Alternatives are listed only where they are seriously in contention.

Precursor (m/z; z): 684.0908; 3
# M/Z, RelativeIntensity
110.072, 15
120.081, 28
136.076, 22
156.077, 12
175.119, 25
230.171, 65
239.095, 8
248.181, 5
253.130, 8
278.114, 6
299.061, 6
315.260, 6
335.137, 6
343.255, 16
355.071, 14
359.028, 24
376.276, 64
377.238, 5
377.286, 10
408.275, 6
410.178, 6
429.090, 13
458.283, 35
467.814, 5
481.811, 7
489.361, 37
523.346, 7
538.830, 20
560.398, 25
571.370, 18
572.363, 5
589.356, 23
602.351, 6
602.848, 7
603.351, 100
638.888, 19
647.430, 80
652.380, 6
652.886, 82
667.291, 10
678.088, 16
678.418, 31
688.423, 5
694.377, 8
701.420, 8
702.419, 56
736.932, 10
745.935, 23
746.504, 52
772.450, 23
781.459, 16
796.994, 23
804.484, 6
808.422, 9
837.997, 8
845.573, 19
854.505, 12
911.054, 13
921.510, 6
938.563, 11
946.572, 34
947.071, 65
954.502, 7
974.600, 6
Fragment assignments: imm F at 120.081, tag ion at 230.171, a(1) at 315.260, b(1) at 343.255, y(1) at 376.276, b(3)++ at 408.275, b(2) at 458.283, b(4)++ at 481.811, y(2) at 489.361, b(5)++ at 538.830, y(3) at 560.398, b(6)++ at 603.351, y(4) at 647.430, b(7)++ at 652.886, precursor-H2O+++ at 678.088, precursor-NH3+++ at 678.418, b(8)++ at 702.419, b(9)-H2O++ at 736.932, b(9)++ at 745.935, y(5) at 746.504, b(10)-H2O++ at 772.450, b(10)++ at 781.459, y(10)++ at 796.994, b(11)++ at 837.997, y(6) at 845.573, y(11)++ at 854.505
Likeliest peptide: [TMT6plex]-LDK[TMT6plex]FNEVVSALK[TMT6plex]
ID confidence: 0.99
Could also be: none found
Modified residues: a TMT 6/10/11-plex tag on the N-terminus, a TMT 6/10/11-plex tag on K3 and a TMT 6/10/11-plex tag on K12
Formula: C86[13C]12H163N18[15N]3O25
Theoretical neutral mass: 2049.2443 Da
Share of listed intensity explained: 65%
Bond coverage: 11 of 11
Order not fixed by the main ion series: none

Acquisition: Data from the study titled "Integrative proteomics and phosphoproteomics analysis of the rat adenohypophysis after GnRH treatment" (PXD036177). The sample was sourced from Rattus norvegicus. Sample details: material: adenohypophysis; multiplexed conditions: negative control and GnRH (gonadorelin) treated. Proteins were subjected to digestion with trypsin. Acquired on Q Exactive HF with HCD.